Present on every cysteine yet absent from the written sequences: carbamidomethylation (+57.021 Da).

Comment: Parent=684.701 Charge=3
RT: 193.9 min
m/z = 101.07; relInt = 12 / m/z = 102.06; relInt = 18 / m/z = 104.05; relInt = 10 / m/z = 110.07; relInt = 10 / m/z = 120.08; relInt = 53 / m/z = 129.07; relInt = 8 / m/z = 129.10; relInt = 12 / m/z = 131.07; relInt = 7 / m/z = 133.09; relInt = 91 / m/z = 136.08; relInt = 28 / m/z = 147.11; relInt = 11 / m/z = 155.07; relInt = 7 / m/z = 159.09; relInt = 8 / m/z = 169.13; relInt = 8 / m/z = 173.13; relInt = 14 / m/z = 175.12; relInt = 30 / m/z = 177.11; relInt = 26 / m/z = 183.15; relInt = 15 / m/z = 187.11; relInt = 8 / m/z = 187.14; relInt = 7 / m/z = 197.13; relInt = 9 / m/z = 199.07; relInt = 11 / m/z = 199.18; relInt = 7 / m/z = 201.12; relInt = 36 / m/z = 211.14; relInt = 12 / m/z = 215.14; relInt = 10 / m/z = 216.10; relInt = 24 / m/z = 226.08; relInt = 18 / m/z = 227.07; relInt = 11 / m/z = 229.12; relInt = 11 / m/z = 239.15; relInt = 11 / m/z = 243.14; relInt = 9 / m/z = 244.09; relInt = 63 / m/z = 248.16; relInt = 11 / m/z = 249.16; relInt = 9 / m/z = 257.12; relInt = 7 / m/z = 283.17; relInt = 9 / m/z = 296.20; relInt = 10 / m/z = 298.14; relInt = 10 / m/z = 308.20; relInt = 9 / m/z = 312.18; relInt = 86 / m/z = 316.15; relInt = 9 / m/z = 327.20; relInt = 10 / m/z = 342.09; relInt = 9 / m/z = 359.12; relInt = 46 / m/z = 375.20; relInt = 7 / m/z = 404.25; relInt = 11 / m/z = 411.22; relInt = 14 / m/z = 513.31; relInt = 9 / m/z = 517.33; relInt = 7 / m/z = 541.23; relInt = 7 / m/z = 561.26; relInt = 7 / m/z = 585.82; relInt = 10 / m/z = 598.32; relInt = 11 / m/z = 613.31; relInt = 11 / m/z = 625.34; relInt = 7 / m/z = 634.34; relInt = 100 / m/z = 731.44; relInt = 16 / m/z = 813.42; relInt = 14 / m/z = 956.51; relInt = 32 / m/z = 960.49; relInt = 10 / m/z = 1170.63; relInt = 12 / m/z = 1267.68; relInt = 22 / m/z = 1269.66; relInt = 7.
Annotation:
  102.06 Imm-E
  110.07 Imm-H
  120.08 Imm-F
  173.13 int. IS-CO
  175.12 y1
  183.15 int. IP-CO
  187.11 int. VS
  201.12 int. IS
  211.14 int. IP
  216.10 a2
  226.08 b2-H2O
  227.07 b2-NH3
  229.12 int. DI
  244.09 b2
  298.14 int. DIS-H2O
  308.20 int. IPP
  312.18 y2
  316.15 int. DIS
  342.09 b3-NH3
  359.12 b3
  541.23 b5-H2O
  585.82 y10++
  613.31 y5
  625.34 y11-H2O++
  634.34 y11++
  813.42 y7
  960.49 y8
  1170.63 y10
  1267.68 y11
Sequences that fit:
1. NEDISIIPPLFTVSVDHR - 99%
Modified residues: none; Theoretical neutral mass: 2051.0688 Da; Matched intensity: 59%; Cleavages seen: 9 of 17; Protein: Translocon-associated protein subunit delta (SSR4, P51571); Location: 122-139; Measured neutral mass: 2051.081 Da

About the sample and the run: The material is from Homo sapiens. Experimental condition: method: Q Exactive, LC-MS/MS. Fragmentation mode: HCD.